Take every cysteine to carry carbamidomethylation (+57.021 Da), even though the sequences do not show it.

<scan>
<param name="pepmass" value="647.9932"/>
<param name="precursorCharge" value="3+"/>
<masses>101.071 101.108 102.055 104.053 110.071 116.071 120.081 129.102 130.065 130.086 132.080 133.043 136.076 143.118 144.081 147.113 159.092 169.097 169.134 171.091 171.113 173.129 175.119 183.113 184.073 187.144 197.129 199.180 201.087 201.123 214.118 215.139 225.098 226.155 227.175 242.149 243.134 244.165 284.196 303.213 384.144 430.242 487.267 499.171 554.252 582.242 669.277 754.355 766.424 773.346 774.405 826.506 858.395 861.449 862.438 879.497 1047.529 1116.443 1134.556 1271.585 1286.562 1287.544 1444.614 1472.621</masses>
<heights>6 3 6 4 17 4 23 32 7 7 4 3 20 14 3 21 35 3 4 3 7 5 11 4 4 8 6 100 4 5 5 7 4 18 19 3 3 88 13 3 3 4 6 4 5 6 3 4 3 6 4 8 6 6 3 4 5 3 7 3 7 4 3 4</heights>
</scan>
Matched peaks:
101.11: immonium K
110.07: immonium H
129.10: y1-H2O
130.09: y1-NH3
133.04: immonium C(cam)
143.12: int(IG-CO)
147.11: y1
159.09: immonium W
171.11: int(IG)
173.13: int(SL-CO)
183.11: int(SL-H2O)
199.18: a2
201.12: int(SL)
225.10: int(HS)
226.16: y2-H2O
227.18: b2
244.17: y2
284.20: b3
430.24: y3
487.27: y4
773.35: y14²⁺
774.41: y7
858.40: y16²⁺
861.45: y8
1047.53: y9
1134.56: y10
Leading candidate: LIGIGGCHSWSSSLGWPK (99%)
Calculated mass: 1940.9567 Da; Precursor error: +0.5 ppm; Explained intensity: 68%; Cleavages seen: 11 of 17; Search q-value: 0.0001; Precursor neutral mass: 1940.958 Da

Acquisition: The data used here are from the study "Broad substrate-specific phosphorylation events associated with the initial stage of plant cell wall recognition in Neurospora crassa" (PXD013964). Taxon: Neurospora crassa. Recorded for this sample: strain: FGSC 2489; genotype: wild type; medium: Vogel's salts, pre-grown on 2% sucrose; treatment: glucomannodextrins; dose: 2 mM; time: 2 minute. Enzyme: trypsin. Instrument: Q Exactive.